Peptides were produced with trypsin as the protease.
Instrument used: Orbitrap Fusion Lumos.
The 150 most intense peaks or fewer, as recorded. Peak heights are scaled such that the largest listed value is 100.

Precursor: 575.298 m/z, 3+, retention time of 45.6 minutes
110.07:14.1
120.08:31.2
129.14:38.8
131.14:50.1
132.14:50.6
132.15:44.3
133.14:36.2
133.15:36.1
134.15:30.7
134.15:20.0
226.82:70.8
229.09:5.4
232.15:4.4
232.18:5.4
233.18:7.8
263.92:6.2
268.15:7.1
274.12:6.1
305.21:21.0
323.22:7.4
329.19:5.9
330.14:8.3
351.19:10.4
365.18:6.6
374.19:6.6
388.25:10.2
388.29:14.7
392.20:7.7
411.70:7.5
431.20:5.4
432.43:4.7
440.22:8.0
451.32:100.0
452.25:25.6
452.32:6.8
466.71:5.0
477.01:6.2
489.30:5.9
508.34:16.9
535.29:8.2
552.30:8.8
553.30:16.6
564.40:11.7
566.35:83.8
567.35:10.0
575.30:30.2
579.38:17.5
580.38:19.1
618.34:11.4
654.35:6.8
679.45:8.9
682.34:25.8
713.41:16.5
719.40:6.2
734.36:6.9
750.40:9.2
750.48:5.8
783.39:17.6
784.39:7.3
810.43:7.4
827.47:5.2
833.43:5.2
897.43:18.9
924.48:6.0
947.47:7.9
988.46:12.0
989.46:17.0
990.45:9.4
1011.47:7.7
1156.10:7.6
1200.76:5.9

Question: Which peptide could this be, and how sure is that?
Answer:
1) (tmtpro)-M(ox)TETGGNFDK(tmtpro) (prob. 0.99)

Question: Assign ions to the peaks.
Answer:
F immonium: 120.08
reporter ion: 129.14
reporter ion: 131.14
reporter ion: 132.14
reporter ion: 132.15
reporter ion: 133.14
reporter ion: 133.15
reporter ion: 134.15
reporter ion: 134.15
internal GGN: 229.09
cleaved tag: 305.21
internal TGGN: 330.14
y_1: 451.32
b_1: 452.25
y_1 isotope: 452.32
b_2-CH4SO: 489.30
b_2-H2O: 535.29
b_2: 553.30
y_2: 566.35
y_2 isotope: 567.35
b_3-CH4SO: 618.34
a_3: 654.35
b_3: 682.34
y_3: 713.41
b_4: 783.39
b_4 isotope: 784.39
y_4-NH3: 810.43
b_6-CH4SO: 833.43
b_6: 897.43
y_6-NH3: 924.48
b_7-CH4SO: 947.47
b_7: 1011.47